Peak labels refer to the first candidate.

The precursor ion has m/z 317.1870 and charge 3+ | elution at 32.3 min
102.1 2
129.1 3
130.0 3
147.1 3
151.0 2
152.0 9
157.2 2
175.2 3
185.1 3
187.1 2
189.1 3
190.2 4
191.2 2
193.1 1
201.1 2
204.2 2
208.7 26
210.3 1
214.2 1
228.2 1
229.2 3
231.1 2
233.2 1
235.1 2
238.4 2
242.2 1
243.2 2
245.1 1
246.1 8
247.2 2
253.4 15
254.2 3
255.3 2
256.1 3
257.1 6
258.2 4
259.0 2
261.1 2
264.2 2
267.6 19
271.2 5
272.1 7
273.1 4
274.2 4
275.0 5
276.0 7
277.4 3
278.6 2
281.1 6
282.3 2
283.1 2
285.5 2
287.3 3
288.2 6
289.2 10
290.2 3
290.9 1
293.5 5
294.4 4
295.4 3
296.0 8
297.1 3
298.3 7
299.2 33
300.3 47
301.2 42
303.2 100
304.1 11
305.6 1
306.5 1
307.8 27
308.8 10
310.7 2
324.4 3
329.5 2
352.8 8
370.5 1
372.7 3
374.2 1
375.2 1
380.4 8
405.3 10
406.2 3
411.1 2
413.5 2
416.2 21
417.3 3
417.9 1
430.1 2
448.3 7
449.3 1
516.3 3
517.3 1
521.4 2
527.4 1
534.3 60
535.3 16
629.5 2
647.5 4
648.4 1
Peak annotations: y1 +R = 175.2, y2 +A = 246.1, y3 +G = 303.2, y3^2 = 152.0, y4 +L = 416.2, y4^2 = 208.7, b3 +KYI = 405.3, b4 +E = 534.3, b4^2 = 267.6, b3 13C = 406.2, y4 13C = 417.3, b4 13C = 535.3
Candidate: KYIELGAR (confidence 0.99)
Modified residues: none
Calculated mass: 948.5393 Da
Precursor error: -0.1 ppm
Matched intensity: 39%
Backbone bonds with an ion: 5 of 7
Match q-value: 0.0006
Precursor neutral mass: 948.539 Da

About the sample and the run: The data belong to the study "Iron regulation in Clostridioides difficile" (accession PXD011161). The sample analysed here came from Clostridioides difficile 050-P50-2011. The study examines how Clostridioides difficile adapts to iron limitation and what role the ferric uptake regulator Fur plays, using transcriptomics, proteomics and metabolomics. Wild type and a fur mutant were grown in minimal medium with low (0.2 µM) or high (15 µM) iron and harvested in exponential phase. Sample details: material: cells (cytoplasmic proteome); genotype: wild type; treatment: high iron; dose: 15 µM iron; time: exponential growth phase; medium: Clostridium difficile minimal medium (CDMM). Digested with trypsin. Instrument: LTQ Orbitrap Elite; fragmentation: CID. Fragment tolerance: 0.5 m/z.